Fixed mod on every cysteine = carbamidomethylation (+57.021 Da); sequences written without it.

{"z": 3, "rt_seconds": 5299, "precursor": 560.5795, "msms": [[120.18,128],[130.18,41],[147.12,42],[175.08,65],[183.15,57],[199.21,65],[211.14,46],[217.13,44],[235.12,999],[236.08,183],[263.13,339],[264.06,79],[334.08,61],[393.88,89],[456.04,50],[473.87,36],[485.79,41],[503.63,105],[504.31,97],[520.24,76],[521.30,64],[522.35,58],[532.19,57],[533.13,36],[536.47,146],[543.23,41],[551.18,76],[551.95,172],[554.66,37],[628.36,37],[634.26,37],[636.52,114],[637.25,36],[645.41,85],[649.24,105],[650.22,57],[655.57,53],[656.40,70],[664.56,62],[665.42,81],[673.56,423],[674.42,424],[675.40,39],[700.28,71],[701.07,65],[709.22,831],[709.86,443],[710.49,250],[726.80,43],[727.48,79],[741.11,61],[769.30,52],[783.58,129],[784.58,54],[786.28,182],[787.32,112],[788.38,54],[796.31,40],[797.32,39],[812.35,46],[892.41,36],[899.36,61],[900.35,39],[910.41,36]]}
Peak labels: 175.08 [y(1) +R] | 520.24 [y(4) +ACN] | 649.24 [y(5) +E] | 786.28 [y(6) +H] | 393.88 [y(6)^2] | 899.36 [y(7) +L] | 485.79 [y(8)^2 +A] | 536.47 [y(9)^2 +T] | 645.41 [y(10)^2 +W[Dioxidation]] | 673.56 [y(11)^2 +G] | 709.22 [y(12)^2 +A] | 263.13 [b(2) +DF] | 334.08 [b(3) +A] | 769.30 [y(6)-NH3] | 636.52 [y(10)-H2O^2] | 235.12 [a(2)] | 120.18 [F immonium] | 650.22 [y(5) 13C] | 787.32 [y(6) 13C] | 900.35 [y(7) 13C]
Call: DFAGW[Dioxidation]TALHEACNR - 90%
Mods: dioxidation on W5 | Chemical formula: C71H102N22O24S | Precursor mass error: +0.5 ppm | Intensity explained: 52% | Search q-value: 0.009 | Protein's organism: Mus musculus | Order not fixed by the main ion series: D1-F2, A11-N13

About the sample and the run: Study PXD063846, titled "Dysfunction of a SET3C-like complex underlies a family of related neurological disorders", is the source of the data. The sample material stems from Mus musculus. Conditions of this sample: material: cells; treatment: bait: wild-type EGFP-ANKRD11. The peptides result from digestion with trypsin. Fragmented by HCD. Fragment masses are of low resolution, good to about 0.5 m/z.